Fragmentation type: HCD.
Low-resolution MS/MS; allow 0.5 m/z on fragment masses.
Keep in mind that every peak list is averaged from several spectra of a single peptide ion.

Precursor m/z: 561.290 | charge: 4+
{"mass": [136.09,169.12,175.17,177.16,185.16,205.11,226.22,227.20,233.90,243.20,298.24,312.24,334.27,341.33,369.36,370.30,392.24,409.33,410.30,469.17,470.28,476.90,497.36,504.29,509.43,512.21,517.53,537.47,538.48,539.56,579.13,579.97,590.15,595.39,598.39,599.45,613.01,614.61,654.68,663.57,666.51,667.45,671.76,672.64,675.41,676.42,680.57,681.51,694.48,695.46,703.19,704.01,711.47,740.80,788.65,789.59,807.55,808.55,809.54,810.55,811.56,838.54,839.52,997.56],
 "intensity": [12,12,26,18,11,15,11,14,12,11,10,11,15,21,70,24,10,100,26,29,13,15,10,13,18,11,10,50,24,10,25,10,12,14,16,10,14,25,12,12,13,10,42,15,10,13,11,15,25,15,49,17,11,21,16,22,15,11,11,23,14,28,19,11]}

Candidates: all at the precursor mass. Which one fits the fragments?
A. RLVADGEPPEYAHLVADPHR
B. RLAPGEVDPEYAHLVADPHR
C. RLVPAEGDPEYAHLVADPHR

C. Ion matches (b and y): 17 for A, 17 for B and 21 for C.

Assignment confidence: firm
Peak labels: 136.09: immonium Y, 175.17: y1, 233.90: b4 2+, 298.24: y5 2+, 312.24: y2, 341.33: a3, 369.36: b3, 370.30: b3 isotope, 392.24: y3-NH3, 409.33: y3, 410.30: y3 isotope, 509.43: a5, 537.47: b5, 538.48: b5 isotope, 590.15: y10 2+, 595.39: y5, 614.61: b11 2+, 654.68: y11 2+, 666.51: b6, 676.42: y6-H2O, 694.48: y6, 695.46: y6 isotope, 703.19: y12 2+, 807.55: y7, 810.55: a8, 838.54: b8, 839.52: b8 isotope